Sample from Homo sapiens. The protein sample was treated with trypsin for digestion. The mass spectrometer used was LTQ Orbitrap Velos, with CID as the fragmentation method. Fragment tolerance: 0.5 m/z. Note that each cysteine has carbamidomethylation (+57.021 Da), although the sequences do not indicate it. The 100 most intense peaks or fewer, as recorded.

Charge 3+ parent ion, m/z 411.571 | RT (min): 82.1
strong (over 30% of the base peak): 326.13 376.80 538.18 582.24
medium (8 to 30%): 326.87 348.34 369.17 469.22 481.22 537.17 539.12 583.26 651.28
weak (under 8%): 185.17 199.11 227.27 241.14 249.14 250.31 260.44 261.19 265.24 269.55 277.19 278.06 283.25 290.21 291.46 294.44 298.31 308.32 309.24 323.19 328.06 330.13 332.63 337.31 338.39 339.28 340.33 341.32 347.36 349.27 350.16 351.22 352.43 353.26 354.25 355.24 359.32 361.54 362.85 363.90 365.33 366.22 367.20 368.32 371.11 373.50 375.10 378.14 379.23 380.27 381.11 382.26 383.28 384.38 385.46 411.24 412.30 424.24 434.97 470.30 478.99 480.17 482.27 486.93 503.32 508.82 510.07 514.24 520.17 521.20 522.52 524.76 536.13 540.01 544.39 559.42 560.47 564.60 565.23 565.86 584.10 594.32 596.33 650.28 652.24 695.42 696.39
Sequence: HLFAILGGSEGK(+4.03) (confident)
PTMs: a SILAC label on K12 | Calculated monoisotopic mass: 1231.6863 Da | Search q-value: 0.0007 | Protein match: Stalled ribosome sensor GCN1 (GCN1, Q92616)
Ions assigned: b5 (582.24), y6 (538.18), y7++ (326.13), b7++ (376.80), b6++ (348.34), y5 (481.22), y6 isotope (539.12), b5 isotope (583.26), b4 (469.22), y7 (651.28), y5 isotope (482.27), b4 isotope (470.30), b6 (695.42), y7 isotope (652.24), y4 (424.24), b6 isotope (696.39)